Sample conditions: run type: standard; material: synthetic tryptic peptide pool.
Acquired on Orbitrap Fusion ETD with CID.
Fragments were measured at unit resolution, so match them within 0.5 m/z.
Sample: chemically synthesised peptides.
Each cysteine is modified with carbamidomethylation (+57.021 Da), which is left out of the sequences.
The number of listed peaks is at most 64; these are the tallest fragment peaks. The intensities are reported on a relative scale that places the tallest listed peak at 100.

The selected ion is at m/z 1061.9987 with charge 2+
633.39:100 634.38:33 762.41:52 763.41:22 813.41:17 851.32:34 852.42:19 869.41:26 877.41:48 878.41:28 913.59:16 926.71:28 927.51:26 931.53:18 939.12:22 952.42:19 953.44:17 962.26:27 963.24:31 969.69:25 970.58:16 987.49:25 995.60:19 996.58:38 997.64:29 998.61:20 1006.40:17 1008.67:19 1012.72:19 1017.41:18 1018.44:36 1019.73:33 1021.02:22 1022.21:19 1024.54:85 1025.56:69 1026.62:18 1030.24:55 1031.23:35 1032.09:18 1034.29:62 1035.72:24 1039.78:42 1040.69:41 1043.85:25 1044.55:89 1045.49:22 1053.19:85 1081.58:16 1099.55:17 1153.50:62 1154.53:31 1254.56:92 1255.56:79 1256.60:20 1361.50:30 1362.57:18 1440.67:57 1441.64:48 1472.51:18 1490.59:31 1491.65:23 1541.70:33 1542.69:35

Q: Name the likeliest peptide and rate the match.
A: VFGDYTWTEFDEPFLTR
Confidence: 90%

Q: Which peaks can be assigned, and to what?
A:
  633.39 y5
  634.38 y5 M+1
  762.41 y6
  763.41 y6 M+1
  851.32 b7-H2O
  852.42 b7-H2O M+1
  869.41 b7
  877.41 y7
  878.41 y7 M+1
  939.12 y15^2
  952.42 b8-H2O
  1012.72 y16^2
  1024.54 y8
  1025.56 y8 M+1
  1053.19 prec-H2O^2
  1099.55 b9
  1153.50 y9
  1154.53 y9 M+1
  1254.56 y10
  1255.56 y10 M+1
  1361.50 b11
  1362.57 b11 M+1
  1440.67 y11
  1441.64 y11 M+1
  1472.51 b12-H2O
  1490.59 b12
  1491.65 b12 M+1
  1541.70 y12
  1542.69 y12 M+1

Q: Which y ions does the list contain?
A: y5, y6, y7, y8, y9, y10, y11, y12, y15 and y16.

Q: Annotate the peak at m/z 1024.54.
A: The ion y8 gives the peak at m/z 1024.54; it corresponds to the last 8 residues (FDEPFLTR), charge 1+.